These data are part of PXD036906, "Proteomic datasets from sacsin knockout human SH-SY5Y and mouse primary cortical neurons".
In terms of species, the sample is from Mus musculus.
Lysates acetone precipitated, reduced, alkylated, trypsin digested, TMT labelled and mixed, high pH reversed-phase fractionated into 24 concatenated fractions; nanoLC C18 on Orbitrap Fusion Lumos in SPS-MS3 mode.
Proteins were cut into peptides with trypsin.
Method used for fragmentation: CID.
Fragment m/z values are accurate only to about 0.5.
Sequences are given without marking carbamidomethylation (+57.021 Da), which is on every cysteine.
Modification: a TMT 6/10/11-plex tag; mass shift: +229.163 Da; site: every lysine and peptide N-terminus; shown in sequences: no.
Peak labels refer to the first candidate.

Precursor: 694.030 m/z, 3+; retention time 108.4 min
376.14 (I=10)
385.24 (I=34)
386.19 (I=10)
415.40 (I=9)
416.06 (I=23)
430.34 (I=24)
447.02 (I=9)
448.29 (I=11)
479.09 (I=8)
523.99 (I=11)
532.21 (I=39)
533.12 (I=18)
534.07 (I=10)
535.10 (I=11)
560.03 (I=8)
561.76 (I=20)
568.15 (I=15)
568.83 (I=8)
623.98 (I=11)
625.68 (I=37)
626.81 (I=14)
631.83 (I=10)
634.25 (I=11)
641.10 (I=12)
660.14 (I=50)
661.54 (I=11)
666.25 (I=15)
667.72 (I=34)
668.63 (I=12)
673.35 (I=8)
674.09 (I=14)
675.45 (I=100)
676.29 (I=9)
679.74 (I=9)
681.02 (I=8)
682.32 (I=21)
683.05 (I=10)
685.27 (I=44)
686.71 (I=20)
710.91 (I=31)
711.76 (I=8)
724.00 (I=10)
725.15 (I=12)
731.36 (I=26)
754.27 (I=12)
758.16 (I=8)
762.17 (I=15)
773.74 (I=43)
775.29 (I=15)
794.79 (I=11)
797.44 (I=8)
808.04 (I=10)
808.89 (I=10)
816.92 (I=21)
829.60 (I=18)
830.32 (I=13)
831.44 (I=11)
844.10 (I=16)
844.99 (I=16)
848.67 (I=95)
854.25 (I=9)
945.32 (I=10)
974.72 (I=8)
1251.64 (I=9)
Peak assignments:
y3+: 385.24
y4+: 532.21
y5+: 660.14
y6+: 731.36
y7+: 830.32
b2+: 430.34
b9++: 625.68
b10++: 675.45
b11++: 710.91
b13++: 848.67
y3+ isotope: 386.19
y4+ isotope: 533.12
Top candidate: SIPACTDFEVAQFPLR 0.99
Calculated monoisotopic mass: 2079.0662 Da | Bonds covered: 6 of 15 | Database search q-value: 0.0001 | Taxon: Mus musculus